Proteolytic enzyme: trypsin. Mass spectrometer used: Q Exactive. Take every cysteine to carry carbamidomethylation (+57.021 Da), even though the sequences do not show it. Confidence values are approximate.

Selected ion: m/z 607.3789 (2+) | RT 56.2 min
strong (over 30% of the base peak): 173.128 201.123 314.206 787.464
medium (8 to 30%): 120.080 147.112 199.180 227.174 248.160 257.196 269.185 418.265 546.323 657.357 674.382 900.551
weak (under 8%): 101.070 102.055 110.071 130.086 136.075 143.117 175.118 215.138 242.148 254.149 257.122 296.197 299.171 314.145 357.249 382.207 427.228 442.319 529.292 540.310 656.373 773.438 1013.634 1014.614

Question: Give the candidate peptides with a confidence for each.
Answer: SLLLIQQGITK
Confidence in the match: 99%
Alternative assignments: none in contention

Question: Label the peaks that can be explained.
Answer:
m/z 101.070: imm. Q
m/z 130.086: y1-NH3
m/z 147.112: y1
m/z 173.128: a2
m/z 199.180: int. LL-CO
m/z 201.123: b2
m/z 215.138: int. IT
m/z 227.174: int. LL
m/z 242.148: int. IQ
m/z 248.160: y2
m/z 257.122: int. QQ
m/z 296.197: b3-H2O
m/z 299.171: int. QGI
m/z 314.145: int. QQG
m/z 314.206: b3
m/z 418.265: y4
m/z 427.228: int. IQQG
m/z 529.292: y5-NH3
m/z 546.323: y5
m/z 656.373: y6-H2O
m/z 657.357: y6-NH3
m/z 674.382: y6
m/z 787.464: y7
m/z 900.551: y8
m/z 1013.634: y9

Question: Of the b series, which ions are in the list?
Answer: b2 and b3.